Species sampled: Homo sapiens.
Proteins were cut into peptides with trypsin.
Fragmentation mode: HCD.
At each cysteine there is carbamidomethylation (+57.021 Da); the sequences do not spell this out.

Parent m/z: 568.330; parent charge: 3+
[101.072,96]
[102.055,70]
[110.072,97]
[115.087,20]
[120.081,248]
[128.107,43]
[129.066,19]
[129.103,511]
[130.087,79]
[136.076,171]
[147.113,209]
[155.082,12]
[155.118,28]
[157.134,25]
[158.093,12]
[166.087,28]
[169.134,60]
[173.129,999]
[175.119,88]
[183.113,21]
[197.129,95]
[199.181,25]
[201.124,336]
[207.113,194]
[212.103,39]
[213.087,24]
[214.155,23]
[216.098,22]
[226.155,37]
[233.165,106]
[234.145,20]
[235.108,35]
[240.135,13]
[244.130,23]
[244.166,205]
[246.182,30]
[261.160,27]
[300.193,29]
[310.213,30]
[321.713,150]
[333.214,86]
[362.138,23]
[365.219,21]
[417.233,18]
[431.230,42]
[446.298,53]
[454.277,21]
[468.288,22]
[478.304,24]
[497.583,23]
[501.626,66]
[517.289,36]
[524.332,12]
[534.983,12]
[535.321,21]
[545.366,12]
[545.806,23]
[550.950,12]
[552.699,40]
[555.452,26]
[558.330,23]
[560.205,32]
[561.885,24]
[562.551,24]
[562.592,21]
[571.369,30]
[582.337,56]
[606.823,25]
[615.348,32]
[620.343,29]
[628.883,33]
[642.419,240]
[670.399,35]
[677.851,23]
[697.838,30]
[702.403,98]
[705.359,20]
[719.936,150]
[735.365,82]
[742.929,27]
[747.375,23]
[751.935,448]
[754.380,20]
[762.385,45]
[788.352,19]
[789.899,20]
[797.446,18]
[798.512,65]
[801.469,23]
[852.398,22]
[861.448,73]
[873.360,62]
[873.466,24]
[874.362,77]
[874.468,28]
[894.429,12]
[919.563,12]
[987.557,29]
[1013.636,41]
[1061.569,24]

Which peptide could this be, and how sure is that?
TVVM(+15.99)DKSKGVPVISVK 0.99

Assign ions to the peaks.
129.103 → y1-H2O
130.087 → y1-NH3
147.113 → y1
169.134 → int VP-CO
173.129 → a2
183.113 → b2-H2O
197.129 → int VP
201.124 → b2
244.130 → int DK
246.182 → y2
300.193 → b3
310.213 → int PVI
321.713 → y6²⁺
333.214 → y3
362.138 → int VM(+15.99)D
446.298 → y4
501.626 → y14³⁺
545.366 → y5
571.369 → y11²⁺
620.343 → b12-H2O²⁺
628.883 → y12²⁺
642.419 → y6
670.399 → y13-CH4SO²⁺
702.403 → y13²⁺
719.936 → y14-CH4SO²⁺
742.929 → y14-H2O²⁺
751.935 → y14²⁺
798.512 → y8
801.469 → y15²⁺
1013.636 → y10
1061.569 → b10